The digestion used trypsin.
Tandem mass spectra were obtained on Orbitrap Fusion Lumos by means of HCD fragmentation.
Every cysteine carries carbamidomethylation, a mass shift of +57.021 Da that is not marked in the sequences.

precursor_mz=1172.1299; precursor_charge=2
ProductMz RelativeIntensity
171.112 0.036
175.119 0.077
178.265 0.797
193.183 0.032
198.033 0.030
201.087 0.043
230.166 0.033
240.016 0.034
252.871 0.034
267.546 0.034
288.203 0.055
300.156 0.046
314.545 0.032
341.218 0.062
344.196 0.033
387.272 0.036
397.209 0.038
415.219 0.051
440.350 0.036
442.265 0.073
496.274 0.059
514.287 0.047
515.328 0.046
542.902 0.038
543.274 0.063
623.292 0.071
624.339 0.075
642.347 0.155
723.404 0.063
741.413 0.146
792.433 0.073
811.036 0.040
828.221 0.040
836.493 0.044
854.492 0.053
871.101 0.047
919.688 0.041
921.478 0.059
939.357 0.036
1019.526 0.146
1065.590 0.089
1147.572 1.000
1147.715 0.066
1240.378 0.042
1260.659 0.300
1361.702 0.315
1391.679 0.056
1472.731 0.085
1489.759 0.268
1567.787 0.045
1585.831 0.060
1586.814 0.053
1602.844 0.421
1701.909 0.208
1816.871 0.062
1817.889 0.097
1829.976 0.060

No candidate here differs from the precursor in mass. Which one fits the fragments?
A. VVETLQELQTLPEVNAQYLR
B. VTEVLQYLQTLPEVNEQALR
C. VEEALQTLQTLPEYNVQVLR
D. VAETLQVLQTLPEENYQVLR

D. Matched b and y ions: 2 for A, 2 for B, 4 for C and 19 for D.

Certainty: confident
Explained peaks:
y1 175.119
y2 288.203
y3 387.272
y4 515.328
y6 792.433
y7 921.478
y9 1147.572
y10 1260.659
y11 1361.702
y12 1489.759
y13 1602.844
y14 1701.909
y15 1829.976
b2 171.112
b3 300.156
b5 514.287
b6 642.347
b7 741.413
b8 854.492
y12-NH3 1472.731
y13-NH3 1585.831
b5-H2O 496.274
b6-H2O 624.339
b7-H2O 723.404
b8-H2O 836.493
b10-H2O 1065.590
internal-AE 201.087
internal-LQV 341.218
internal-AETL 415.219
internal-TLQV 442.265